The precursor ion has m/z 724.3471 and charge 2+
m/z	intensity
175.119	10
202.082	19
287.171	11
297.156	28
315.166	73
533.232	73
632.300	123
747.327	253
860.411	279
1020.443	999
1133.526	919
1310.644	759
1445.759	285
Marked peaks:
ion	m/z
y1	175.119
y5	533.232
y6	632.300
y7	747.327
y8	860.411
y9	1020.443
y10	1133.526
b2	202.082
b3	315.166
b3-H2O	297.156
a3	287.171
Matches: {"NSLLC(+57.02)IDVGGEDR": "99%"}
Modifications: carbamidomethylation on C5
Error: +1.6 ppm
Source protein: Uncharacterized protein (LOC112279604, A0A2K1KUD7)
Protein's organism: Physcomitrium patens

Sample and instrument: The sample comes from Physcomitrium patens. Proteolysis was carried out with trypsin. The instrument in this experiment was LTQ Orbitrap Velos.